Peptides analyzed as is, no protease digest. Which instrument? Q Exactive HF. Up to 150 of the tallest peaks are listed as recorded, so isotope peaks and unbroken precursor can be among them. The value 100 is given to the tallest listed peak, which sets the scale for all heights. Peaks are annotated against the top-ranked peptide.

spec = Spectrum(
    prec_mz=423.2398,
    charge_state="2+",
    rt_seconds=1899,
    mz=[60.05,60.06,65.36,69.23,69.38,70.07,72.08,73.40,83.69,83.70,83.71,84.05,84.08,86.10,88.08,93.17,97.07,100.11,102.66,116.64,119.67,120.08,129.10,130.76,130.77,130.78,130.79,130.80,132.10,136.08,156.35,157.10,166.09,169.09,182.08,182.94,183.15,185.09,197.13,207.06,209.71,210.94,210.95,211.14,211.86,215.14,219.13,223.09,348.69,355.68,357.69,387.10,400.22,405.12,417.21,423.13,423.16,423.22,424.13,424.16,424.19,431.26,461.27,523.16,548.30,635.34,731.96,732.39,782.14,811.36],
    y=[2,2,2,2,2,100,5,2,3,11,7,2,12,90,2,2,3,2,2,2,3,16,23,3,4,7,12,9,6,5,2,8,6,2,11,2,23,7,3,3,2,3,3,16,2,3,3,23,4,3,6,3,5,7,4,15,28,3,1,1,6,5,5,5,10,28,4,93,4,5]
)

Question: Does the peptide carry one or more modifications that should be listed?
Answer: No, none.

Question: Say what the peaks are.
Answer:
60.05 → immonium S
70.07 → immonium P
84.08 → immonium K-NH3
86.10 → immonium L/I
132.10 → y1
157.10 → internal PS-CO
183.15 → a2
185.09 → internal PS
211.14 → b2
219.13 → y2
348.69 → b7-H2O++
357.69 → b7++
400.22 → internal PSSK
417.21 → internal SSKN
461.27 → y4
548.30 → y5
635.34 → y6
732.39 → y7

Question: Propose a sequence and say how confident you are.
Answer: LPSSKNSL - 99%

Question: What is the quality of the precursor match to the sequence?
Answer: The error is -0.5 ppm relative to the theoretical m/z of 423.2400.

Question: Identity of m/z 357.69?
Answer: The identity of the m/z 357.69 peak is b7++: the first 7 residues (LPSSKNS), charge 2+.

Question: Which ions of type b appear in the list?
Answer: b2 and b7.